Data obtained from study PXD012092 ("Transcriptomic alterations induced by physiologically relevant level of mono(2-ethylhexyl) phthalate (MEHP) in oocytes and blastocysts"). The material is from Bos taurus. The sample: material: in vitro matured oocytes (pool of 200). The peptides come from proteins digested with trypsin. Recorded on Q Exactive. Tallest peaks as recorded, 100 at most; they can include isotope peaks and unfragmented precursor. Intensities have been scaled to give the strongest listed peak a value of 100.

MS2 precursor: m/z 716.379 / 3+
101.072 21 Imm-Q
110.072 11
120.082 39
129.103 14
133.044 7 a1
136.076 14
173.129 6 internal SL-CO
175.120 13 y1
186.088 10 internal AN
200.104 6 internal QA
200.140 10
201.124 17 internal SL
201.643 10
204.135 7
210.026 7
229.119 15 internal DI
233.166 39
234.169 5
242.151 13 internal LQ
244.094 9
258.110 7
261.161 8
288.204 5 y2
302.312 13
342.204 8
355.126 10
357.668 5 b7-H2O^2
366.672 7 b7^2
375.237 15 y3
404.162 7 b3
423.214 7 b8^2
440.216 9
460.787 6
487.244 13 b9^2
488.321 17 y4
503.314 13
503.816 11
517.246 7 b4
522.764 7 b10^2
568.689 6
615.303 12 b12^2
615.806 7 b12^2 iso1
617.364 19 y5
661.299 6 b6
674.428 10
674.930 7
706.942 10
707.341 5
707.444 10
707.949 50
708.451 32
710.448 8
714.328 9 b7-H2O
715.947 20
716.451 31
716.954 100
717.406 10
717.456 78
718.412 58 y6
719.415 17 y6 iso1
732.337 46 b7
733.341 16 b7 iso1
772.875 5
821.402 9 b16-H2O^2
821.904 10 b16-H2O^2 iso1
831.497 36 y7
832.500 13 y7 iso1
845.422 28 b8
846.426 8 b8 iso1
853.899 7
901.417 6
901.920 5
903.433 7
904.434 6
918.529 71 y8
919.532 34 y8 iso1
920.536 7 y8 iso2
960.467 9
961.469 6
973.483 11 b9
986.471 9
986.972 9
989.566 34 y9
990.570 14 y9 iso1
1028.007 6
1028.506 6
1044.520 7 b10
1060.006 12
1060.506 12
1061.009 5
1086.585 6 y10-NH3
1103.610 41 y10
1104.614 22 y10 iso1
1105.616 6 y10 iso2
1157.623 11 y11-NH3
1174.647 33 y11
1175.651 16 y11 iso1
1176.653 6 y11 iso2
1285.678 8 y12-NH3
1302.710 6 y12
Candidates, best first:
- C(+57.02)KDIGSALQANASLTELSLR (confidence 99%)
PTMs: carbamidomethylation on C1
Formula: C89H155N27O32S
Monoisotopic mass: 2146.1052 Da
Intensity explained: 53%
Bond coverage: 16 of 19
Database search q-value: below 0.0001
Source protein: Ribonuclease inhibitor (RNH1, A0AAA9SSX1)
Location: 114-133
Neutral mass: 2146.115 Da